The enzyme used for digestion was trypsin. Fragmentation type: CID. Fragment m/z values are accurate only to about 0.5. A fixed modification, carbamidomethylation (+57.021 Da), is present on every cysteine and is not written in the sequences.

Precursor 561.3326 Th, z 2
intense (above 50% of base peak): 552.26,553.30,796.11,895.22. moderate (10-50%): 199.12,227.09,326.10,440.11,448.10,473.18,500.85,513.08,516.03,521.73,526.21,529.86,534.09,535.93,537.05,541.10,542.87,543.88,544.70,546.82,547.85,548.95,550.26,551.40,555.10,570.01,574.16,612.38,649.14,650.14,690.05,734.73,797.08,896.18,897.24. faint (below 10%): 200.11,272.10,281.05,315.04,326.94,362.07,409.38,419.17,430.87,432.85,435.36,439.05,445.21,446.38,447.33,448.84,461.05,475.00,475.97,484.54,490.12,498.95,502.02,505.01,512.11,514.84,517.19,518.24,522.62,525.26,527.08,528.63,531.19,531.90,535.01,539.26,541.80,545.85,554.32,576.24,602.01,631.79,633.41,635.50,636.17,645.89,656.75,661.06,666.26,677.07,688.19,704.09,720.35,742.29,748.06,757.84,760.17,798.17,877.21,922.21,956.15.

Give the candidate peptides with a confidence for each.
LLVFTSVQSK (confident)

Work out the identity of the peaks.
552.26	prec-H2O^2
796.11	y7
895.22	y8
227.09	b2
547.85	y5
797.08	y7 13C
199.12	a2
649.14	y6
548.95	y5 13C
326.10	b3
473.18	b4
574.16	b5
448.10	y8^2
661.06	b6
362.07	y3
445.21	a4
461.05	y4
760.17	b7
742.29	b7-H2O
877.21	y8-H2O

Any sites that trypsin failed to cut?
It has none.

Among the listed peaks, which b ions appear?
b2, b3, b4, b5, b6 and b7.